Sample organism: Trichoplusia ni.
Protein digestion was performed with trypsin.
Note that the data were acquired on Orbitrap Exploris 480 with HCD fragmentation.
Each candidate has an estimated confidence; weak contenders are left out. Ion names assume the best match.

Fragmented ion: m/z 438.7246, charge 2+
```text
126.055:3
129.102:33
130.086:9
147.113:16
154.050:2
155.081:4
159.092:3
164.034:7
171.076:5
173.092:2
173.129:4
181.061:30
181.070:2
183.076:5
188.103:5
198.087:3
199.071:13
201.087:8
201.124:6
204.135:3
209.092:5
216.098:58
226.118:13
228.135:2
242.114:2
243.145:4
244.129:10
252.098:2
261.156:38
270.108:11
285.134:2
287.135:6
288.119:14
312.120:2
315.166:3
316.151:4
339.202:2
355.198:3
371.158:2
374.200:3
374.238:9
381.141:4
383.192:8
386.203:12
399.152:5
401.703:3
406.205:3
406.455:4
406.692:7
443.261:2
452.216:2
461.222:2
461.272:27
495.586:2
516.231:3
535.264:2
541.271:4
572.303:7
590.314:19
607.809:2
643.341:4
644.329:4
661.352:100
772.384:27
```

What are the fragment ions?
147.113 y1 +K, 261.156 y2 +N, 374.238 y3 +L, 461.272 y4 +S, 590.314 y5 +E, 661.352 y6 +A, 216.098 b2 +SQ, 287.135 b3 +A, 129.102 y1-H2O, 130.086 y1-NH3, 243.145 y2-H2O, 244.129 y2-NH3, 443.261 y4-H2O, 572.303 y5-H2O, 643.341 y6-H2O, 644.329 y6-NH3, 772.384 y7-NH3, 386.203 y7-H2O²⁺, 198.087 b2-H2O, 199.071 b2-NH3, 270.108 b3-NH3, 399.152 b4-NH3, 188.103 a2, 173.092 AE-CO internal, 173.129 SL-CO internal, 183.076 AE-H2O internal, 201.087 AE internal, 201.124 SL internal, 228.135 LN internal, 288.119 AES internal, 315.166 SLN internal

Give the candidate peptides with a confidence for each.
SQAESLNK
Certainty: very strong

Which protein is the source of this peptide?
Endoplasmic reticulum transmembrane protein (LOC113502117, A0A7E5WF20), residues 189 to 196.

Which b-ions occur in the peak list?
b2 and b3.

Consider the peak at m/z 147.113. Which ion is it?
The ion observed at m/z 147.113 is y1. It represents the last residue (K), charge 1+.